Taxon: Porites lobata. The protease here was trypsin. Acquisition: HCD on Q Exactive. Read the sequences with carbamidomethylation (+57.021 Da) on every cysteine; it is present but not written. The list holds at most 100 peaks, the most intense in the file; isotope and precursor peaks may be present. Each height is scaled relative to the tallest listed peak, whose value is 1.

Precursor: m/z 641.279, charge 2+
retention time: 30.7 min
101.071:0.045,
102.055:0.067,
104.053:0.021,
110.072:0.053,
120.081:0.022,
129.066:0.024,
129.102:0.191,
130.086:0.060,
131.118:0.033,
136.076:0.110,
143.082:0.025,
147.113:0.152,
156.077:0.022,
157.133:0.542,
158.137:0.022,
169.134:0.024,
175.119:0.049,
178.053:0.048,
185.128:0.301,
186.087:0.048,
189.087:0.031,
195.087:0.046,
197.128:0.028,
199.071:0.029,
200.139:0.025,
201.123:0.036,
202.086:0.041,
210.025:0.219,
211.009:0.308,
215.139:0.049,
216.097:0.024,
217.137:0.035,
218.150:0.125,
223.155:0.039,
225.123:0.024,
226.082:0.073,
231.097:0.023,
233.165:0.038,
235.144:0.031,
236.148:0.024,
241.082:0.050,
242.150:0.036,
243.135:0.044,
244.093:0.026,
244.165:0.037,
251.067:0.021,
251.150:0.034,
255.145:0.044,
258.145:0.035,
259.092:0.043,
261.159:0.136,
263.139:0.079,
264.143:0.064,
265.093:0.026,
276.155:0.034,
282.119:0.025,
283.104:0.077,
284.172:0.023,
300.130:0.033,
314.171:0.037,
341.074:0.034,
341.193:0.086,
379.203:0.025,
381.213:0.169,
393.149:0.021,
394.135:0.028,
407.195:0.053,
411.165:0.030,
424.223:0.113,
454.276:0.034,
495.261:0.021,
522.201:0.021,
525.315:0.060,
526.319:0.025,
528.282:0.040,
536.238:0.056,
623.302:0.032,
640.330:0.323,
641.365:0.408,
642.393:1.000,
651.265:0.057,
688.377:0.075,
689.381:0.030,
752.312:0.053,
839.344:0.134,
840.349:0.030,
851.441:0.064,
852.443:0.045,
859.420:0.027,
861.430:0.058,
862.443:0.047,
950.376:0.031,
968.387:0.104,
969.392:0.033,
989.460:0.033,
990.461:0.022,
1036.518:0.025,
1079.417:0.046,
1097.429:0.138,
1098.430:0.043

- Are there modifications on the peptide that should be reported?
  No.

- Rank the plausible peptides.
  * ALEESTDEMEK: 0.99

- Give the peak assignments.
  147.113 y1
276.155 y2
407.195 y3
536.238 y4
651.265 y5
752.312 y6
839.344 y7
968.387 y8
1097.429 y9
185.128 b2
314.171 b3
129.102 y1-H2O
130.086 y1-NH3
258.145 y2-H2O
950.376 y8-H2O
1079.417 y9-H2O
157.133 a2
102.055 immonium E
104.053 immonium M
158.137 a2 M+1
840.349 y7 M+1
969.392 y8 M+1
1098.430 y9 M+1